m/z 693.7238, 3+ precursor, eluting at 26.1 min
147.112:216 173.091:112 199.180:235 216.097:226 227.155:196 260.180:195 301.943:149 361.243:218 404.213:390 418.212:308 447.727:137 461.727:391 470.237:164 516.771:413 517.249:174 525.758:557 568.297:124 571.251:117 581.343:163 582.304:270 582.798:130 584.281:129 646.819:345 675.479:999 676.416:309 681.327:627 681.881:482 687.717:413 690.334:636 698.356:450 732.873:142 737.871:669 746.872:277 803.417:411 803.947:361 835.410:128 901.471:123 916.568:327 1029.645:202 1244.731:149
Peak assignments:
y1: 147.112
internal SQ: 216.097
y3: 361.243
b9^2: 418.212
b10^2: 461.727
b11-NH3^2: 517.249
b11^2: 525.758
b12^2: 582.304
b13^2: 646.819
b8-NH3: 681.327
precursor-H2O^3: 687.717
b14^2: 690.334
b8: 698.356
b15-H2O^2: 737.871
b15^2: 746.872
b16^2: 803.417
b9: 835.410
b18-H2O^2: 901.471
y8: 916.568
y9: 1029.645
y11: 1244.731
Likeliest peptide: RGLGEAGGHSQIESILITIK 99%
Modifications: none; Monoisotopic mass: 2078.1484 Da; Intensity explained: 59%; Bonds covered: 11 of 19; Taxon: Mus musculus; Observed mass: 2078.150 Da; Order not fixed by the main ion series: R1-G8, T18-I19

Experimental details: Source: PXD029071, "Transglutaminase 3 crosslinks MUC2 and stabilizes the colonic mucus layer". The sample under study is from Mus musculus. Sample details: strain: C57BL/6N; material: colonic mucus, MUC2 gel band; genotype: wild type. enzyme=trypsin. Note that the instrument was Q Exactive HF.